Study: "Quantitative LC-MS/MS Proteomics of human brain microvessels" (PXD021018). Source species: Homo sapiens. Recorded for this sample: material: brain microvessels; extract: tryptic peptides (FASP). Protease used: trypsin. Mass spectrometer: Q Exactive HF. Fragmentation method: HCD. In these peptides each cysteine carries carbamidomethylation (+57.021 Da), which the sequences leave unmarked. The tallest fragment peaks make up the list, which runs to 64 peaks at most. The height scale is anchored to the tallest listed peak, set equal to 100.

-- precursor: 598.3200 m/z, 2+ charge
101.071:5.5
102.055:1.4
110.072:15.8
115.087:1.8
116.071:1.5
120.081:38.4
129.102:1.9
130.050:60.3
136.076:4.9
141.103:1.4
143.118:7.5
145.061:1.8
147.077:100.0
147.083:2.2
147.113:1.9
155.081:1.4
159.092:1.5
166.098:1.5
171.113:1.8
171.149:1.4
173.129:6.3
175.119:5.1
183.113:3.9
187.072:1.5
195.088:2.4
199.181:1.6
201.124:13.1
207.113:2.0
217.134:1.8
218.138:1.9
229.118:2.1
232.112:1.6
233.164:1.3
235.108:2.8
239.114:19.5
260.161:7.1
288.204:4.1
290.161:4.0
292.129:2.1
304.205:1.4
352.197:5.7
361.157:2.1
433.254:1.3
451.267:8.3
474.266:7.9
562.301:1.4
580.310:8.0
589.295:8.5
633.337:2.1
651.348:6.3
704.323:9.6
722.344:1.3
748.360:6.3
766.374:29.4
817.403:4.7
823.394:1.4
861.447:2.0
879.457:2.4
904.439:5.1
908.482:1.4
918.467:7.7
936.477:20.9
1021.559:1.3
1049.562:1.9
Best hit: HTLVEADIGIQ 99%
Modifications: none
Chemical formula: C52H86N14O18
Monoisotopic mass: 1194.6245 Da
Precursor mass error: +0.8 ppm
Matched intensity: 70%
Source protein: Spectrin beta chain, non-erythrocytic 1 (SPTBN1, Q01082)
Residues whose order the peaks leave open: H1-T2
Matched peaks: y1 147.077, y2 260.161, b2 239.114, b3 352.197, b4 451.267, b5 580.310, b6 651.348, b7 766.374, b8 879.457, b9 936.477, b10 1049.562, y1-NH3 130.050, b4-H2O 433.254, b5-H2O 562.301, b6-H2O 633.337, b7-H2O 748.360, b8-H2O 861.447, b9-H2O 918.467, a9 908.482, int IG-CO 143.118, int IG 171.113, int AD 187.072, int VE-CO 201.124, int VE 229.118, imm Q 101.071, imm E 102.055, imm H 110.072